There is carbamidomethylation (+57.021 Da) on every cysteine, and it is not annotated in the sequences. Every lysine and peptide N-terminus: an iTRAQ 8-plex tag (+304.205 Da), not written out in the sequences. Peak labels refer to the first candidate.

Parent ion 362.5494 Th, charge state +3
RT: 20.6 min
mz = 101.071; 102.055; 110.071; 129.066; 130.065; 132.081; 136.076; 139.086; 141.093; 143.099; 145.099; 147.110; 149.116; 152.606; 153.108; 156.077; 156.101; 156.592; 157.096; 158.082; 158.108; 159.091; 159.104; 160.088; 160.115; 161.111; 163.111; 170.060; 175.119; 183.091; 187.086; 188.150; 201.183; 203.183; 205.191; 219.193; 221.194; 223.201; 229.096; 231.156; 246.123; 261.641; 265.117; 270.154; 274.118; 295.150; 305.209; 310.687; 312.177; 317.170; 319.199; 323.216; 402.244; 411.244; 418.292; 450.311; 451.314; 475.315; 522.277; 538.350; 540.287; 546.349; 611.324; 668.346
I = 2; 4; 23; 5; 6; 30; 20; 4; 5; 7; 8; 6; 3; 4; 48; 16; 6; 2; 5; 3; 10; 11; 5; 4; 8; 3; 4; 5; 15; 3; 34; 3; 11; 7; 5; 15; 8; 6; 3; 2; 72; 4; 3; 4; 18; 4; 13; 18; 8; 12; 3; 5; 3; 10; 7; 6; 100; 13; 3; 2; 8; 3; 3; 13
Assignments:
175.119 → y1 +R
312.177 → y2 +H
156.592 → y2++
411.244 → y3 +V
540.287 → y4 +E
611.324 → y5 +A
668.346 → y6 +G
418.292 → b1 +I
475.315 → b2 +G
546.349 → b3 +A
295.150 → y2-NH3
522.277 → y4-H2O
261.641 → y4-H2O++
102.055 → immonium E
110.071 → immonium H
305.209 → cleaved tag
Peptide: IGAEVHR
How sure: 0.99
Calculated monoisotopic mass: 1084.6296 Da
Explained intensity: 19%
Cleavages seen: 6 of 6
Taxon: Penaeus vannamei
Precursor neutral mass: 1084.626 Da
Order not shown by the fragments: none

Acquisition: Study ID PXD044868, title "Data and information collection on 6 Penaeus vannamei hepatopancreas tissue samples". Sample origin: Penaeus vannamei. Conditions of this sample: material: hepatopancreas; treatment: white spot syndrome virus infection; time: 12 h post infection. Digest: trypsin. Tandem mass spectra were obtained on Q Exactive HF.